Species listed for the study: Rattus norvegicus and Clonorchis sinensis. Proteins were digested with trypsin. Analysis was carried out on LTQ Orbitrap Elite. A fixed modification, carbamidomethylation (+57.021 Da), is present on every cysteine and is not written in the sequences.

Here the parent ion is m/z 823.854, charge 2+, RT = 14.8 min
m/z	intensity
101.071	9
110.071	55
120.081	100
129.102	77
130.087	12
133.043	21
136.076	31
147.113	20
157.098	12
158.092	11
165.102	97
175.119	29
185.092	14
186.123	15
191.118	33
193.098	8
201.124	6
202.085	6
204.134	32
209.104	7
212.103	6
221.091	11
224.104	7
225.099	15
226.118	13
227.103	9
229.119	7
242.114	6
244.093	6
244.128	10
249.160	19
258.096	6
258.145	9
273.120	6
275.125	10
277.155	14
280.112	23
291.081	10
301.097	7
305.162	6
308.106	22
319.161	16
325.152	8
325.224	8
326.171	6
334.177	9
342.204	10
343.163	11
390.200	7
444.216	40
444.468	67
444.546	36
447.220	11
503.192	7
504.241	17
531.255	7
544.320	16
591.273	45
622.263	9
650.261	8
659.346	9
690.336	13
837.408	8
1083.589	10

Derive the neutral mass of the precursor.
1645.693 Da. Working: subtract the proton mass 1.00728 from the m/z, then multiply by 2.

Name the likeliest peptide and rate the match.
FCPSGTCFVSGGADGK
Probability: 99%

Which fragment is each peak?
{"y1": 147.11, "y2": 204.13, "y3": 319.16, "y4": 390.20, "y5": 447.22, "y6": 504.24, "y7": 591.27, "y8": 690.34, "y9": 837.41, "b2": 308.11, "b6": 650.26, "y1-H2O": 129.10, "y1-NH3": 130.09, "y2-H2O": 186.12, "a2": 280.11, "a6": 622.26, "int(PSG-H2O)": 224.10, "int(VSG-H2O)": 226.12, "int(PSG)": 242.11, "int(GAD)": 244.09, "int(VSG)": 244.13, "int(SGGA)": 273.12, "int(FVS)": 334.18, "int(PSGT)": 343.16, "int(PSGTC)": 503.19, "imm. F": 120.08, "imm. C(cam)": 133.04}

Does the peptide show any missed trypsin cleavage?
It has none.

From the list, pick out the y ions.
y1, y2, y3, y4, y5, y6, y7, y8 and y9.

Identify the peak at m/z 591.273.
The ion y7 gives the peak at m/z 591.273; it corresponds to the last 7 residues (SGGADGK), charge 1+.